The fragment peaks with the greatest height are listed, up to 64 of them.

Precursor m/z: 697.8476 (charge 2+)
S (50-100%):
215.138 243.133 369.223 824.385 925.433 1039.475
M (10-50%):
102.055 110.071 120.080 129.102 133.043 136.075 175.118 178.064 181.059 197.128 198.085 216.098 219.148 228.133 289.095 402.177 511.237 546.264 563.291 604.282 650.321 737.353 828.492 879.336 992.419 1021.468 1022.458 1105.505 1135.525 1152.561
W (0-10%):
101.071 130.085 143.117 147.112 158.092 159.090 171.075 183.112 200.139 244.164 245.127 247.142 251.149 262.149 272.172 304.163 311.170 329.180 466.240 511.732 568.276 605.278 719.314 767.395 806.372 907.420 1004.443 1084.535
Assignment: LEINTSSSPFGSR
Confidence: high
Formula: C59H95N17O22 | Calculated monoisotopic mass: 1393.6838 Da | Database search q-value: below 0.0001 | Taxon: Mytilus edulis | Precursor neutral mass: 1393.681 Da | Order taken from the database: L1-E2, F10-G11
Peak annotations:
y1	175.118
y2	262.149
y4	466.240
y5	563.291
y6	650.321
y7	737.353
y8	824.385
y9	925.433
y10	1039.475
y11	1152.561
b2	243.133
y1-NH3	158.092
y5-NH3	546.264
y8-H2O	806.372
y9-H2O	907.420
y10-H2O	1021.468
y10-H2O++	511.237
y10-NH3++	511.732
y11-NH3	1135.525
a2	215.138
internal NT-H2O	198.085
internal IN-CO	200.139
internal NT	216.098
internal IN	228.133
internal PF	245.127
internal INT-H2O	311.170
internal INT	329.180
immonium E	102.055
immonium F	120.080
Further peaks fit a co-eluting peptide: C[Carbamidomethyl]QLIC[Carbamidomethyl]DQWDR (2+), giving b2 289.095, b3 402.177, y4 604.282, y6 879.336, y7 992.419, y8 1105.505

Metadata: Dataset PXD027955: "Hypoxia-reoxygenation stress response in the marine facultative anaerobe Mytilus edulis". Species of origin: Mytilus edulis. Experimental condition: material: digestive gland mitochondria; extract: phosphoprotein enrichment; treatment: normoxic control. Enzyme used for proteolysis: trypsin. Instrument used: Q Exactive.